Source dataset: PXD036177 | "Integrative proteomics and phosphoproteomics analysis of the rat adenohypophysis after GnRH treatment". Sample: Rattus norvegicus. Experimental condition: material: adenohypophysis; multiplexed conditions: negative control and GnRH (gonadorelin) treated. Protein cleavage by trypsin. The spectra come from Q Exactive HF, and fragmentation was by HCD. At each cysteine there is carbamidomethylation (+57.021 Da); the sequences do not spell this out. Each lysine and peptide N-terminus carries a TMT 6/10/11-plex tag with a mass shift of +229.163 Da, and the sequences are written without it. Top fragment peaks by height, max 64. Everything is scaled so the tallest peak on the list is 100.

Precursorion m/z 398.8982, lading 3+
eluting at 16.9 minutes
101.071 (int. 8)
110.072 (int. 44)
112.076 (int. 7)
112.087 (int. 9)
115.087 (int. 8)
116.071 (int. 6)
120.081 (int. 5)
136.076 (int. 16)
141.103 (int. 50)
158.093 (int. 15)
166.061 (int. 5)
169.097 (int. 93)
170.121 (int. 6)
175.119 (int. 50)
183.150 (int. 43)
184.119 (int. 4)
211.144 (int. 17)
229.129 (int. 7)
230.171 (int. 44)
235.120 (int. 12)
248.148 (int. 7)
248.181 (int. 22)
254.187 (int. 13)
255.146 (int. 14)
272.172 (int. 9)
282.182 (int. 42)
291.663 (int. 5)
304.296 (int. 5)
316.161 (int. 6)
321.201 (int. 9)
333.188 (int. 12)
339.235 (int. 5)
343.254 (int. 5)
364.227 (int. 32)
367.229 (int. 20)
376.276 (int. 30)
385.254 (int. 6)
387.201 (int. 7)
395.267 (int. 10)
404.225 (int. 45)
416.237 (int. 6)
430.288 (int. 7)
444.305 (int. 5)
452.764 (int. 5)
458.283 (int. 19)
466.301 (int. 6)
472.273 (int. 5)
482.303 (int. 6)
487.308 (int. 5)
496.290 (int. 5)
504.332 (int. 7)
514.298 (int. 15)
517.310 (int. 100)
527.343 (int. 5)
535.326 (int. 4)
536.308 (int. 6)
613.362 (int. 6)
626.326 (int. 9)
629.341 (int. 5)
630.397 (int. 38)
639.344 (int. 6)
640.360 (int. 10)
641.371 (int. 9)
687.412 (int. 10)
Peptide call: HQSVQ[+0.9840]LPR (almost certain, 99%)
PTMs: deamidation on Q5
Chemical formula: C49[13C]4H88N15[15N]O15
Bond coverage: 7 of 7
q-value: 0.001
Protein's organism: Rattus norvegicus
Interpreted peaks: 175.119 [y1], 110.072 [immonium H], 230.171 [tag ion], 367.229 [b1], 158.093 [y1-NH3], 514.298 [y4], 255.146 [y2-NH3], 272.172 [y2], 112.087 [immonium R-NH3], 101.071 [immonium Q], 248.148 [b2^2], 613.362 [y5], 385.254 [y3], 496.290 [y4-H2O], 291.663 [b3^2], 339.235 [a1], 184.119 [b1^2]